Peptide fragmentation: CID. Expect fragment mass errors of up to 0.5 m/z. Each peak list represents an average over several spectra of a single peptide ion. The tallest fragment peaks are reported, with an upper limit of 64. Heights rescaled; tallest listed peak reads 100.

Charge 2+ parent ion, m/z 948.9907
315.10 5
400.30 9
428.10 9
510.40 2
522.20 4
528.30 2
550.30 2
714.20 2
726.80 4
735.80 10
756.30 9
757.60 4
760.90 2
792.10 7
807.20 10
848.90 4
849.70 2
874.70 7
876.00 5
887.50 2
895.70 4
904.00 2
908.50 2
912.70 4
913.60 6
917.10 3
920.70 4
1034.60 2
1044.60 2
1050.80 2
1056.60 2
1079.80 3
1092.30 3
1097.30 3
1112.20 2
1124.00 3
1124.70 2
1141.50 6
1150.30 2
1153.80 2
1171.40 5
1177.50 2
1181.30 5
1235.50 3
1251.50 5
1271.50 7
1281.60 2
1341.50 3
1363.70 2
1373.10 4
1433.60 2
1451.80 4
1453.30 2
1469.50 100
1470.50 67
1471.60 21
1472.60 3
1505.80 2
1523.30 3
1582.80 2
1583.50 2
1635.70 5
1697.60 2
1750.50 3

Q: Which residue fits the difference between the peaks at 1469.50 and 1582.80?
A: The difference is 113.30, which corresponds to leucine or isoleucine (L/I), residue mass 113.08.

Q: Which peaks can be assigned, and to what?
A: y4 522.20, y6 +SF 756.30, y8²⁺ +LW 528.30, y10 +TD 1271.50, y12 +PT 1469.50, y12²⁺ 735.80, y13 +L 1582.80, y14²⁺ +N 848.90, b3 +ISN 315.10, b4 +L 428.10, b10 1141.50, b14 1635.70, a4 400.30, y12+i 1470.50

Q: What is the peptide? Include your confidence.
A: {"ISNLPTTDLWSFFLDK": 0.99}